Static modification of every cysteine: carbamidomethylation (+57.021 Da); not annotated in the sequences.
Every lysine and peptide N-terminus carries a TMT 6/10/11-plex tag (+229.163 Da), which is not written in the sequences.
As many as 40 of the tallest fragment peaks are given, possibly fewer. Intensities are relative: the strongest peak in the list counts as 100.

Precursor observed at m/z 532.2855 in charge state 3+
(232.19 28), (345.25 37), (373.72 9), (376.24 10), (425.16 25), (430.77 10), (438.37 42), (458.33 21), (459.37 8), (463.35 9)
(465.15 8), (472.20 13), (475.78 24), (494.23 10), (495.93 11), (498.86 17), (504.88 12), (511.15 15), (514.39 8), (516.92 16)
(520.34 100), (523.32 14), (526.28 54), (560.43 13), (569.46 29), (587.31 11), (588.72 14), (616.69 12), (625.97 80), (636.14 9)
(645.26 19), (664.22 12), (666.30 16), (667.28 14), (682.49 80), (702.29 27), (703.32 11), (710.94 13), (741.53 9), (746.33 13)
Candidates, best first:
#1 AWSATFDELIGR, probability 0.99
Chemical formula: C70[13C]4H112N17[15N]O21; Monoisotopic mass: 1593.8354 Da; Error: -0.5 ppm; Matched intensity: 60%; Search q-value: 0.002; Protein: High affinity cationic amino acid transporter 1 (SLC7A1, P30825); Position in protein: 131-142; Taxon: Homo sapiens; Neutral mass: 1593.835 Da; Order not fixed by the main ion series: A1-S3
Annotation:
232.19 → y(2)
345.25 → y(3)
425.16 → y(7)^2
438.37 → b(6)-H2O^2
458.33 → y(4)
459.37 → y(4) iso1
475.78 → y(8)^2
504.88 → b(7)^2
511.15 → y(9)^2
526.28 → precursor-H2O^3
560.43 → b(8)-H2O^2
587.31 → y(5)
625.97 → b(9)^2
645.26 → b(4)
682.49 → b(10)^2
702.29 → y(6)
703.32 → y(6) iso1
710.94 → b(11)^2
746.33 → b(5)

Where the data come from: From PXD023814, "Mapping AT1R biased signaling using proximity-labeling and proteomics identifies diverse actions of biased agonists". Sample source (organism): Homo sapiens. The sample: material: cells (streptavidin-enriched proximity-labeled proteins); genotype: doxycycline-inducible AT1R-APEX overexpression; extract: biotin-streptavidin enrichment; method: TMT multiplexed labeling, Orbitrap. Enzyme: trypsin. The data were collected using CID fragmentation. Fragment m/z values are accurate only to about 0.5.